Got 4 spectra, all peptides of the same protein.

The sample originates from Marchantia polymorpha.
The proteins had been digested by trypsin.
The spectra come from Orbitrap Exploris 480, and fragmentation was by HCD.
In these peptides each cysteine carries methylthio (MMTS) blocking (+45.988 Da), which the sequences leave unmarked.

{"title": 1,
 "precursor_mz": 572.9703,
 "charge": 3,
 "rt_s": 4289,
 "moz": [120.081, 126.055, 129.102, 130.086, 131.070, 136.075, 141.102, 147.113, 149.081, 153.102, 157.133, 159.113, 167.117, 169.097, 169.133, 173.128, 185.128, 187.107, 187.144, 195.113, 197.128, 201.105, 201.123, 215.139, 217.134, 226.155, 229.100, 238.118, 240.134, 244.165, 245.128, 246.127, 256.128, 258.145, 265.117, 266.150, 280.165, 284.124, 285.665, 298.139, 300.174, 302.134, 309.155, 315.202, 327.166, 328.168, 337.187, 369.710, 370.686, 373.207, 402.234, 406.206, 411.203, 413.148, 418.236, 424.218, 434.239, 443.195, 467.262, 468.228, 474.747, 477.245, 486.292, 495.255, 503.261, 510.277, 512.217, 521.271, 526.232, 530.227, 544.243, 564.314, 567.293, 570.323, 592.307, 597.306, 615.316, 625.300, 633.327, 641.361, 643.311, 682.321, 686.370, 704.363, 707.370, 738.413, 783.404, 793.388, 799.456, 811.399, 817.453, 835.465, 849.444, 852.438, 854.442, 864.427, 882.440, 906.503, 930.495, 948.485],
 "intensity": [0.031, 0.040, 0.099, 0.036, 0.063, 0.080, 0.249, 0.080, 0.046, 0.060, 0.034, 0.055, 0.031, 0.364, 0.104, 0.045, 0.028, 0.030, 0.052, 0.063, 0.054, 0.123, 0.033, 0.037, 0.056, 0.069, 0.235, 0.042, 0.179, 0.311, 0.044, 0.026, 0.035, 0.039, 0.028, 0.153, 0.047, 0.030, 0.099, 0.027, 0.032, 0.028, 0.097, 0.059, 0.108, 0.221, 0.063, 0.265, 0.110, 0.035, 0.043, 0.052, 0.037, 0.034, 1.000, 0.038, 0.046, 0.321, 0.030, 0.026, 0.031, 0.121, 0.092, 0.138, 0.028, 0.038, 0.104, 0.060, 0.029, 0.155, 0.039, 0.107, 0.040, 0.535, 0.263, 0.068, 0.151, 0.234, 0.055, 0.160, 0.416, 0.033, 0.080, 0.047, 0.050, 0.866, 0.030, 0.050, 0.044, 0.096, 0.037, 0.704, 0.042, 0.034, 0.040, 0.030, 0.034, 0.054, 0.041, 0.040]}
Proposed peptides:
1. PMVDSLPAAPPAPASAPK 0.99
Peak annotations:
* 129.10 = y1-H2O
* 130.09 = y1-NH3
* 141.10 = int(PA-CO)
* 147.11 = y1
* 167.12 = int(PP-CO)
* 169.10 = int(PA)
* 173.13 = int(SL-CO)
* 195.11 = int(PP)
* 201.11 = a2
* 201.12 = int(SL)
* 226.16 = y2-H2O
* 229.10 = b2
* 238.12 = int(PAS-H2O)
* 240.13 = int(PAA)
* 244.17 = y2
* 256.13 = int(PAS)
* 266.15 = int(APP)
* 284.12 = int(VDS-H2O)
* 285.67 = y6 2+
* 300.17 = a3
* 302.13 = int(VDS)
* 315.20 = y3
* 327.17 = int(APAS)
* 328.17 = b3
* 337.19 = int(PAAP)
* 369.71 = y8 2+
* 402.23 = y4
* 418.24 = y9 2+
* 424.22 = int(PAPAS)
* 434.24 = int(PAAPP)
* 443.20 = b4
* 495.26 = int(PAPASA)
* 512.22 = b5-H2O
* 521.27 = int(PPAPAS)
* 530.23 = b5
* 567.29 = precursor-NH3 3+
* 570.32 = y6
* 615.32 = a6
* 625.30 = b6-H2O
* 641.36 = y7
* 643.31 = b6
* 686.37 = y15-H2O 2+
* 738.41 = y8
* 783.40 = a8
* 793.39 = b8-H2O
* 811.40 = b8
* 817.45 = y9-H2O
* 835.47 = y9
* 854.44 = a9
* 864.43 = b9-H2O
* 882.44 = b9
* 906.50 = y10

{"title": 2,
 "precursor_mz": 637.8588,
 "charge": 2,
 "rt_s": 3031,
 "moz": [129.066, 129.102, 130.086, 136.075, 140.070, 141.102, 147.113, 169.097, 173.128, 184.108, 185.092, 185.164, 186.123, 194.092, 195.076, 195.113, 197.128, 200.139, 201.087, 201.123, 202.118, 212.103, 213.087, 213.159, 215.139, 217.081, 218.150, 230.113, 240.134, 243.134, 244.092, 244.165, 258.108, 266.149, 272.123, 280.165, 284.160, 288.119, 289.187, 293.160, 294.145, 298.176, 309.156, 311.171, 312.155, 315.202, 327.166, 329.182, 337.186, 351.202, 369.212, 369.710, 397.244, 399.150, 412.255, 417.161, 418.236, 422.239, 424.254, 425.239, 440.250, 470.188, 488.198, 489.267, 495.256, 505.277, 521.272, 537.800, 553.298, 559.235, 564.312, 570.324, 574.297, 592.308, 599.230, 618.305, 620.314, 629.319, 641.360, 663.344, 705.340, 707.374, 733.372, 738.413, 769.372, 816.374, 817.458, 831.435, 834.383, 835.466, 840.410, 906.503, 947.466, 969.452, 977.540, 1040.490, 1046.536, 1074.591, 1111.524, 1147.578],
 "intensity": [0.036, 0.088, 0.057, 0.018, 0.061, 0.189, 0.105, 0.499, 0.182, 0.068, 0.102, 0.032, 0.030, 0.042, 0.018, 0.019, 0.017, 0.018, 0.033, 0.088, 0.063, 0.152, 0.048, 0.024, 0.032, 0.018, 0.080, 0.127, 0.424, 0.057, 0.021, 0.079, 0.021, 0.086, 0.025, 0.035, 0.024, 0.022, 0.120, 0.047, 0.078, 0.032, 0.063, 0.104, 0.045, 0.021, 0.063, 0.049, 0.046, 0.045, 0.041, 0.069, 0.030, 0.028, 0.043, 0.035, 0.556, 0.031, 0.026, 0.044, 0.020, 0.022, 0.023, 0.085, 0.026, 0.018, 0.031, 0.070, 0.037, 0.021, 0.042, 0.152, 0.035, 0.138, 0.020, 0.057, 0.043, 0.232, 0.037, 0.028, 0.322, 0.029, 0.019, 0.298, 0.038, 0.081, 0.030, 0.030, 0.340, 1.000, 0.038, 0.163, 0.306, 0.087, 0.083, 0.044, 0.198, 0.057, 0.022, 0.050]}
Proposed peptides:
1. SLPAAPPAPASAPK 0.99
Peak annotations:
* 129.10 = y1-H2O
* 130.09 = y1-NH3
* 147.11 = y1
* 173.13 = a2
* 201.12 = b2
* 212.10 = int(ASA-H2O)
* 230.11 = int(ASA)
* 240.13 = int(PAA)
* 244.17 = y2
* 266.15 = int(APP)
* 280.17 = b3-H2O
* 298.18 = b3
* 315.20 = y3
* 327.17 = int(APAS)
* 337.19 = int(PAAP)
* 351.20 = b4-H2O
* 369.21 = b4
* 369.71 = y8 2+
* 412.26 = a5
* 418.24 = y9 2+
* 422.24 = b5-H2O
* 440.25 = b5
* 495.26 = int(PAPASA)
* 505.28 = int(PAAPPA)
* 521.27 = int(PPAPAS)
* 537.80 = y12 2+
* 553.30 = y6-NH3
* 570.32 = y6
* 641.36 = y7
* 738.41 = y8
* 817.46 = y9-H2O
* 835.47 = y9
* 906.50 = y10
* 977.54 = y11
* 1074.59 = y12

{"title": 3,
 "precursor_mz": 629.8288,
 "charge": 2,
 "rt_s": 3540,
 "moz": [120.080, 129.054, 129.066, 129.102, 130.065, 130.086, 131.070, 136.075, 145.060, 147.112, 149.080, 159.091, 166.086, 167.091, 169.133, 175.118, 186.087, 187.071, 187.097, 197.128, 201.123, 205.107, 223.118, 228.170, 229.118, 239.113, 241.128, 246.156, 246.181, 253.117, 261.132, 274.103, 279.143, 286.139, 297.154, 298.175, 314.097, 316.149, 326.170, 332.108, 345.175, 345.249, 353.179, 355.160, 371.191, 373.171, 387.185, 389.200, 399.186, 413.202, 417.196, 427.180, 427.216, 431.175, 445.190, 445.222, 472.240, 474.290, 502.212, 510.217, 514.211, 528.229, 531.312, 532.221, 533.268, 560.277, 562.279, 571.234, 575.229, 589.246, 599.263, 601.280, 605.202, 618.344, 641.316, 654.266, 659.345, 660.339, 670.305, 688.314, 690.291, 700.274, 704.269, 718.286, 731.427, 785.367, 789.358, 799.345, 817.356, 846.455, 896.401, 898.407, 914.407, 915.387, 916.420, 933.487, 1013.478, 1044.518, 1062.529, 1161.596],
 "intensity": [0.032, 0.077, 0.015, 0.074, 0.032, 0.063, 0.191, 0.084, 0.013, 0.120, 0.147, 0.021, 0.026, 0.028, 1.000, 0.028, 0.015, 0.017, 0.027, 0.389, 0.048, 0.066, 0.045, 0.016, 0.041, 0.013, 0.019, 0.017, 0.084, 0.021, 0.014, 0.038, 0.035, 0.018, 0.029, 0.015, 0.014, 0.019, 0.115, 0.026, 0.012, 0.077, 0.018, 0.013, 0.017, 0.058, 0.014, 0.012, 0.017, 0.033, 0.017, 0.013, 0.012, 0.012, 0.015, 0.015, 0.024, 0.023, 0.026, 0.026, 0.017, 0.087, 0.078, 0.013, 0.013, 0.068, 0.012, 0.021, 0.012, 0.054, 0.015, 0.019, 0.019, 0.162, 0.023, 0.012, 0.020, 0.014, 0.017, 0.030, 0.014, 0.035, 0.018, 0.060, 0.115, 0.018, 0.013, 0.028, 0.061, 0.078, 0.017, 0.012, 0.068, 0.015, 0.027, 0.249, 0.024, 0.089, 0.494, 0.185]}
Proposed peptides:
1. PVESDISGEVVK 0.99
Peak annotations:
* 129.10 = y1-H2O
* 130.09 = y1-NH3
* 145.06 = int(SG)
* 147.11 = y1
* 169.13 = a2
* 187.07 = int(GE)
* 197.13 = b2
* 201.12 = int(IS)
* 228.17 = y2-H2O
* 229.12 = int(VE)
* 246.18 = y2
* 274.10 = int(SGE)
* 286.14 = int(GEV)
* 298.18 = a3
* 314.10 = int(ESD-H2O)
* 316.15 = int(VES)
* 326.17 = b3
* 332.11 = int(ESD)
* 345.25 = y3
* 373.17 = int(DISG)
* 387.19 = int(ISGE)
* 413.20 = b4
* 431.18 = int(VESD)
* 445.19 = int(ESDI)
* 474.29 = y4
* 510.22 = b5-H2O
* 528.23 = b5
* 531.31 = y5
* 618.34 = y6
* 641.32 = b6
* 731.43 = y7
* 785.37 = b8
* 846.46 = y8
* 896.40 = b9-H2O
* 914.41 = b9
* 933.49 = y9
* 1013.48 = b10
* 1044.52 = y10-H2O
* 1062.53 = y10
* 1161.60 = y11

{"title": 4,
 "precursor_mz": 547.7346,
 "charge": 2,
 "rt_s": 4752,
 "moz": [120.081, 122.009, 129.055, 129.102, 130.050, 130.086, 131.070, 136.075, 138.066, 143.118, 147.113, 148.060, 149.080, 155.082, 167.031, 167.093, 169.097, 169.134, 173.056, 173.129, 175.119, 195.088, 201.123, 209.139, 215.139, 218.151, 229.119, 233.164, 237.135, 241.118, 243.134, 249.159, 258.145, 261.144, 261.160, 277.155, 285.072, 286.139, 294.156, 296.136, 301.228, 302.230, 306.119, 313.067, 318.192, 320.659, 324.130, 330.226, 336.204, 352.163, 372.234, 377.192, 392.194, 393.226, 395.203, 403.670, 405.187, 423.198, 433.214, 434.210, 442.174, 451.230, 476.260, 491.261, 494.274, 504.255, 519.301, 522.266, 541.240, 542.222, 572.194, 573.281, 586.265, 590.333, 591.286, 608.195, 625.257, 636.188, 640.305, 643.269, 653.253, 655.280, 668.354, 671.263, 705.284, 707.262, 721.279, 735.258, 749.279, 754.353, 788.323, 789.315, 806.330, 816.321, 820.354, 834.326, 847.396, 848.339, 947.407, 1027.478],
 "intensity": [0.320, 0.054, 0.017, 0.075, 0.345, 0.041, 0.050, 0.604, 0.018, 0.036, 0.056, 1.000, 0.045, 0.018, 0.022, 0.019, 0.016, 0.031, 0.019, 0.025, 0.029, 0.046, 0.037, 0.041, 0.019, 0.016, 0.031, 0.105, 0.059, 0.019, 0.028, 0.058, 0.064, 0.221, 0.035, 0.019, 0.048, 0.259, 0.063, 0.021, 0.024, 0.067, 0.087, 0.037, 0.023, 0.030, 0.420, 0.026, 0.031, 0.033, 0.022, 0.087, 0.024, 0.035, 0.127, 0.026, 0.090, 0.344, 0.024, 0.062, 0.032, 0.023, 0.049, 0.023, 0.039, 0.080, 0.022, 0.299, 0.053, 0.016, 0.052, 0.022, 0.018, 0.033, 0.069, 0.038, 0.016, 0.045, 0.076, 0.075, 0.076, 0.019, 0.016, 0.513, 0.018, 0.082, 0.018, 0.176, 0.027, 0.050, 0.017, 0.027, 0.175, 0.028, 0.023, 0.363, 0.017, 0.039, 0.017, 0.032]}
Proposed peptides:
1. EGHVVCYLE 0.99
Peak annotations:
* 130.05 = y1-H2O
* 136.08 = immonium Y
* 148.06 = y1
* 167.09 = int(GH-CO)
* 195.09 = int(GH)
* 209.14 = int(HV-CO)
* 237.14 = int(HV)
* 243.13 = y2-H2O
* 249.16 = int(YL-CO)
* 261.14 = y2
* 277.16 = int(YL)
* 285.07 = int(CY-CO)
* 294.16 = int(GHV)
* 296.14 = a3
* 306.12 = b3-H2O
* 313.07 = int(CY)
* 324.13 = b3
* 336.20 = int(HVV)
* 393.23 = int(GHVV)
* 395.20 = a4
* 405.19 = b4-H2O
* 423.20 = b4
* 494.27 = a5
* 504.26 = b5-H2O
* 522.27 = b5
* 643.27 = a6
* 653.25 = b6-H2O
* 671.26 = b6
* 806.33 = a7
* 816.32 = b7-H2O
* 834.33 = b7
* 947.41 = b8

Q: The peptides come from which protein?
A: Lipoyl-binding domain-containing protein (AXG93_1335s1120, A0A176W7L6).

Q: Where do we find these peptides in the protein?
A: PMVDSLPAAPPAPASAPK (165-182), SLPAAPPAPASAPK (169-182), EGHVVCYLE (246-254), PVESDISGEVVK (261-272).

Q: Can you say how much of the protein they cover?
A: 13% (39 of 301 residues).